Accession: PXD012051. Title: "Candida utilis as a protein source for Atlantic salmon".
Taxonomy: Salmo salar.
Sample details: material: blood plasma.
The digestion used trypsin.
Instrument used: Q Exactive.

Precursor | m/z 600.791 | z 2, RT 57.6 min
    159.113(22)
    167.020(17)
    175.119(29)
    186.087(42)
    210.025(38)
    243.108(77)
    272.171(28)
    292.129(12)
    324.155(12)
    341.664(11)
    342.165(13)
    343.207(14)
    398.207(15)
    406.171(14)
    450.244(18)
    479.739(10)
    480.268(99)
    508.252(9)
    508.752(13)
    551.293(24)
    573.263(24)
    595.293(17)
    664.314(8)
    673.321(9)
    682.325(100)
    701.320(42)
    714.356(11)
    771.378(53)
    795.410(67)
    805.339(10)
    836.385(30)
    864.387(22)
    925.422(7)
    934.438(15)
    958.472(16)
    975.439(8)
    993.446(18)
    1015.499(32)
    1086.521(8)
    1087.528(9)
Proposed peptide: (carb)-AAGYISDHAPR (strong)
Calculated mass: 1199.5683 Da; Cleavages seen: 10 of 10; Source protein: Complement C5 isoform X1 (c5, A0A1S3PRG9); Location: 1186-1196; Protein's organism: Salmo salar; Precursor neutral mass: 1199.567 Da
Peak identities:
y1 +R	175.119
y2 +P	272.171
y3 +A	343.207
y4 +H	480.268
y5 +D	595.293
y6 +S	682.325
y6^2	341.664
y7 +I	795.410
y7^2	398.207
y8 +Y	958.472
y8^2	479.739
y9 +G	1015.499
y9^2	508.252
y10 +A	1086.521
b2 +(carb)-AA	186.087
b3 +G	243.108
b4 +Y	406.171
y6-H2O	664.314
internal AGY	292.129
y10 M+1	1087.528